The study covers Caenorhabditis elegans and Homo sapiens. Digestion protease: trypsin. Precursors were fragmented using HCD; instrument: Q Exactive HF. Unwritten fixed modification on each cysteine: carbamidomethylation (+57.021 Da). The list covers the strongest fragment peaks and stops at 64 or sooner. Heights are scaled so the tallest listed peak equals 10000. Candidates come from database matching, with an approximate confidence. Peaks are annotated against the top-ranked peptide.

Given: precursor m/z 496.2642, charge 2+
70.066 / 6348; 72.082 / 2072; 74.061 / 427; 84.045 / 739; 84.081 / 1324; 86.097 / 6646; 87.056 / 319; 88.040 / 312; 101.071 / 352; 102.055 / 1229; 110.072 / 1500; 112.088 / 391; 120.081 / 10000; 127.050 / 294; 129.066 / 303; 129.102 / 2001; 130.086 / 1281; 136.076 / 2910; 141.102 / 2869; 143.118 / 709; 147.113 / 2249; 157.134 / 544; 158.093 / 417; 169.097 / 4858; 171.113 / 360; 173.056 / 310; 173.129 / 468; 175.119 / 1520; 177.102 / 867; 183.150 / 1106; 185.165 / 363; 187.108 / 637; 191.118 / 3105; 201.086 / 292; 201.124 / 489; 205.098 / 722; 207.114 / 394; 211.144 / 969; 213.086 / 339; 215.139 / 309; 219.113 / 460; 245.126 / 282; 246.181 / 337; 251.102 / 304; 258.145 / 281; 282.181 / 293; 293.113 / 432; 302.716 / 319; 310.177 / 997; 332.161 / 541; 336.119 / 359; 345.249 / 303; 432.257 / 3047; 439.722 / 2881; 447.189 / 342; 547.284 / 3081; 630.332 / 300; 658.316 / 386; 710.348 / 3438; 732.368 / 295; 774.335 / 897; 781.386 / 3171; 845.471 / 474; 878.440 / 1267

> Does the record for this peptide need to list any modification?
Yes. Reportable: deamidation on N5.

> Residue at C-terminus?
Arginine, i.e. R.

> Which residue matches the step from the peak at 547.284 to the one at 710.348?
Difference 163.064, in line with tyrosine (Y) (residue mass 163.063).

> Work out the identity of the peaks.
175.119: y1 +R | 432.257: y4 +GIS | 547.284: y5 +N[Deamidated] | 710.348: y6 +Y | 781.386: y7 +A | 878.440: y8 +P | 439.722: y8^2 | 211.144: b2 +IP | 282.181: b3 +A | 158.093: y1-17 | 245.126: y2-17 | 183.150: a2 | 141.102: PA-28 internal | 143.118: GI-28 internal | 169.097: PA internal | 171.113: GI internal | 173.056: N[Deamidated]G internal | 173.129: IS-28 internal | 201.124: IS internal | 258.145: GIS internal | 332.161: PAY internal | 336.119: YN[Deamidated]G internal | 447.189: PAYN[Deamidated] internal | 70.066: immonium P | 86.097: immonium L/I | 112.088: immonium R-17 | 136.076: immonium Y

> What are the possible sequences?
IPAYN[Deamidated]GISR
Estimated confidence: confident